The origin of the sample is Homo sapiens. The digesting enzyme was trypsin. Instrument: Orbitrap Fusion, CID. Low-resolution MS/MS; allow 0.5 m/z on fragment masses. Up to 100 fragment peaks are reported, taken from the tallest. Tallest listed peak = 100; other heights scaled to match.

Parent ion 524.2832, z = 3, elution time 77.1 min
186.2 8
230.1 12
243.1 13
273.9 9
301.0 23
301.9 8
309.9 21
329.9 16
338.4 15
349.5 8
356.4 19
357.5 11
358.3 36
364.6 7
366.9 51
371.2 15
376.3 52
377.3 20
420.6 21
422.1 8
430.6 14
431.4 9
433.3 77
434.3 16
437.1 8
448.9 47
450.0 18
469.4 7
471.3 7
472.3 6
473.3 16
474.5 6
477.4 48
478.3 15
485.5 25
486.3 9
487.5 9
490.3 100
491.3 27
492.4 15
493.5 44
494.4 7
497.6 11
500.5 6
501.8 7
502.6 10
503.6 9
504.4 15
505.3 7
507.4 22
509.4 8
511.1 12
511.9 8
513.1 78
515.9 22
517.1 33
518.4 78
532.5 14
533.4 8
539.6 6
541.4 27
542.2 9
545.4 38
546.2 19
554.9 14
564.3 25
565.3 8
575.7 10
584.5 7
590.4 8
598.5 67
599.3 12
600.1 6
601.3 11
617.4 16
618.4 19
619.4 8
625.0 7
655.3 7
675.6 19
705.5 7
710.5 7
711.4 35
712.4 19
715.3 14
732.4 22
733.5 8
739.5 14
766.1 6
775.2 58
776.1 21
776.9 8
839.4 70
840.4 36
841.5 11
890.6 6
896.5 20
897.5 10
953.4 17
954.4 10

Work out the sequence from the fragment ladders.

The 3+ precursor ion, m/z 524.2832, has neutral mass 1569.828 Da.

Reading from the C-terminal end, the y series starts at water plus a proton (19.018):
y1 376.3: +357.3 = K(+229.16)
y2 490.3: +114.0 = N
y3 618.4: +128.1 = Q
y 732.4: +114.0 = possibly N, or G + G
Last y -> MH+ (whole peptide): 838.4 = unidentified residues

The b ions, taken from the N-terminus, build up from a proton (1.007):
b 564.3: +563.3 = unidentified residues
b 711.4: +147.1 = F
b 839.4: +128.0 = Q
b 896.5: +57.1 = G
b 953.4: +56.9 = G
Last b ion to whole peptide (MH+, less water): 599.4 = unidentified residues

Putting the steps together: [gap 563.3]FQGGQNK(tmt). This is not a full sequence.

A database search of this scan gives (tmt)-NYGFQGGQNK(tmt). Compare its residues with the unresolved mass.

The gap of 563.3 is (tmt)-NYG, calculated 563.291.
Total: 1569.831 Da calculated, 1569.828 Da from the precursor.

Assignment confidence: 99%
Fragment annotation: y1 (376.3), y2 (490.3), y3 (618.4), y4²⁺ (338.4), y5 (732.4), y5²⁺ (366.9), y7²⁺ (504.4), b3 (564.3), b4 (711.4), b5 (839.4), b6 (896.5), b6²⁺ (448.9), b7 (953.4), b7²⁺ (477.4), b8²⁺ (541.4), b9²⁺ (598.5), y1-H2O (358.3), y2-NH3 (473.3), y3-NH3 (601.3), precursor-H2O³⁺ (518.4), y2-NH3+i (474.5), y2+i (491.3), b3+i (565.3), y3+i (619.4), b4+i (712.4), y5+i (733.5), b5+i (840.4), b6+i (897.5), b7+i (954.4)